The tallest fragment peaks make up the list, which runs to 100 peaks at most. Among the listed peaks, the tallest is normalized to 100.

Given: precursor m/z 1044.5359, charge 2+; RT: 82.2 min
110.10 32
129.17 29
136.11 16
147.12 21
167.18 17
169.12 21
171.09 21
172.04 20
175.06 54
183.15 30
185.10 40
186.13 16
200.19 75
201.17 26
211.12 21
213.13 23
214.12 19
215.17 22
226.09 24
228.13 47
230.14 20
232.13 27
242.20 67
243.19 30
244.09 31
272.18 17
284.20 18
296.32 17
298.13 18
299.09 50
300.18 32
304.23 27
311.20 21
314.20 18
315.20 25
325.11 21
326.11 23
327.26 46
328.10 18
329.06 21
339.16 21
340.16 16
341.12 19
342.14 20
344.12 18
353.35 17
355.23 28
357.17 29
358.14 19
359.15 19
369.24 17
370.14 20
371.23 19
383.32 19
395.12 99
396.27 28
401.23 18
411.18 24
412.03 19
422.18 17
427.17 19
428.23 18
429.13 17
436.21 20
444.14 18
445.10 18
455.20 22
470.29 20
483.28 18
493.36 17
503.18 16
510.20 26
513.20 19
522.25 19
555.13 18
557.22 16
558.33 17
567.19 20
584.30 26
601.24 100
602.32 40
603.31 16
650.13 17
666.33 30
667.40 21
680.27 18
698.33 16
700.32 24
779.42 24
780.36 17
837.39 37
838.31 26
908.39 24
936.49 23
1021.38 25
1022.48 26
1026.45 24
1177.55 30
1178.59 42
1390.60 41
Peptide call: LAGLETNPDGVLELGVDYGR [probable]; or LAGLQTNPDGVLELGVDYGR picked at isotope +1 [unlikely]
The evidence is split between these peptides.
Chemical formula: C91H146N24O32
Calculated monoisotopic mass: 2087.0535 Da
Mass error: +1.8 ppm
Matched intensity: 23%
Backbone bonds with an ion: 11 of 19
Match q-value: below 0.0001
Precursor neutral mass: 2087.057 Da
Residues whose order the peaks leave open: L1-A2, E5-D9, G10-V11, E13-L14, G15-V16
Labelled peaks (best match):
136.11: imm(Y)
167.18: b2-H2O
175.06: y1
185.10: b2
232.13: y2
242.20: b3
327.26: a4
355.23: b4
395.12: y3
396.27: y3 isotope
510.20: y4
557.22: a6
666.33: y6
779.42: y7 or b8-NH3
908.39: y8
1021.38: y9
1177.55: y11

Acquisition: The peptides result from digestion with trypsin. Instrument used: Orbitrap Fusion Lumos. Fragment m/z values are accurate only to about 0.5.